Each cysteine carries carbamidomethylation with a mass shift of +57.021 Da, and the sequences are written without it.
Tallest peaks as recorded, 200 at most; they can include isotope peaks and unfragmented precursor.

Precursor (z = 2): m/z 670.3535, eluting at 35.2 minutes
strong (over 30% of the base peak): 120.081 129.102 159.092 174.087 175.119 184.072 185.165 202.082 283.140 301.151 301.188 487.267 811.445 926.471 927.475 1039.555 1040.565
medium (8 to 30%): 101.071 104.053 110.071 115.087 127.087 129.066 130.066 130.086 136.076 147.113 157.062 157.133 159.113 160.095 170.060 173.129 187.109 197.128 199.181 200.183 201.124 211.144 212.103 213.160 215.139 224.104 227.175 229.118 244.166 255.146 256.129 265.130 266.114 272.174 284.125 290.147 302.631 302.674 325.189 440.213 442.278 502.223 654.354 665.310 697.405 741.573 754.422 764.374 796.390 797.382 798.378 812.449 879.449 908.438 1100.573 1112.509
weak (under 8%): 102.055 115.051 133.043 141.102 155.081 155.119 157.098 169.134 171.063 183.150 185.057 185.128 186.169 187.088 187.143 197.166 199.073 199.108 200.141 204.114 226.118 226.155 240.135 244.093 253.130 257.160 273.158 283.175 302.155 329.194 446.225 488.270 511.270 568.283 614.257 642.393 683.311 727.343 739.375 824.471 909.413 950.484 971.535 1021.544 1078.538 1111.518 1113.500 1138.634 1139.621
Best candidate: NSVLDGGPLWGPK, probability 0.99
Modified residues: none
Molecular formula: C61H94N16O18
Precursor error: -0.6 ppm
Measured neutral mass: 1338.692 Da
Order not shown by the fragments: N1-S2, P8-L9
Peak annotations:
* 926.471 = y9
* 301.151 = b3
* 1039.555 = y10
* 202.082 = b2
* 283.140 = b3-H2O
* 129.102 = y1-H2O
* 811.445 = y8
* 159.092 = imm. W
* 301.188 = y3
* 487.267 = y4
* 184.072 = b2-H2O
* 174.087 = a2
* 1040.565 = y10 M+1
* 927.475 = y9 M+1
* 185.165 = int VL-CO
* 697.405 = y6
* 147.113 = y1
* 812.449 = y8 M+1
* 284.125 = b3-NH3
* 754.422 = y7
* 212.103 = int GGP
* 244.166 = y2
* 159.113 = int SV-CO
* 201.124 = int LD-CO
* 130.086 = y1-NH3
* 187.109 = int SV
* 213.160 = int VL
* 160.095 = imm. W M+1
* 211.144 = int PL
* 325.189 = int GGPL
* 127.087 = int GP-CO
* 229.118 = int LD
* 115.051 = int GG
* 183.150 = int PL-CO
* 488.270 = y4 M+1
* 273.158 = a3
* 186.169 = int VL-CO M+1
* 185.057 = b2-NH3
* 302.155 = b3 M+1
* 226.155 = y2-H2O
* 1078.538 = b11-H2O
* 1138.634 = y11
* 155.081 = int GP
* 1021.544 = y10-H2O
* 283.175 = y3-H2O

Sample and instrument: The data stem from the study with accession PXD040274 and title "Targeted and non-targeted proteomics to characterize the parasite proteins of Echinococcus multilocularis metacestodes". The sample derives from Echinococcus multilocularis. Sample details: material: metacestode vesicle tissue; method: nanoLC C18, Q Exactive, data-dependent label-free. Digest: trypsin. MS/MS fragmentation: HCD.